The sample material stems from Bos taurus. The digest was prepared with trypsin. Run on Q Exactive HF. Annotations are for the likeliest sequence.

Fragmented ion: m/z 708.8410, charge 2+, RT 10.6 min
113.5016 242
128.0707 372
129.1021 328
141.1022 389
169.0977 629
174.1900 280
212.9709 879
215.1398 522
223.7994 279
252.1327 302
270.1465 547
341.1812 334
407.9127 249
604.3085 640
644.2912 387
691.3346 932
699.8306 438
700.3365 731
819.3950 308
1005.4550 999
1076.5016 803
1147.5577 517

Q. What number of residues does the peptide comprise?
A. A total of 15 residues.

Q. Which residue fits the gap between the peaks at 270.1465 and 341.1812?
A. The observed gap, 71.0347, agrees with the residue mass of alanine (A), 71.0371.

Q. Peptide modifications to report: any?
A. No, none to report.

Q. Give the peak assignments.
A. y6 (604.3085), y7 +S (691.3346), y8 +Q (819.3950), y10 +GE (1005.4550), y11 +A (1076.5016), b2 +PA (169.0977), b3 +T (270.1465), b4 +A (341.1812), b3-H2O (252.1327), a2 (141.1022), precursor-H2O++ (699.8306), precursor-NH3++ (700.3365)

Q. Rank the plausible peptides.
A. PATAAGEQSPGTSSR
Est. probability: 99%

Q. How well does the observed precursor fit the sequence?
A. Using the theoretical m/z of 708.8393, one obtains an error of +2.4 ppm.

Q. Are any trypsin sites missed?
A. There are none.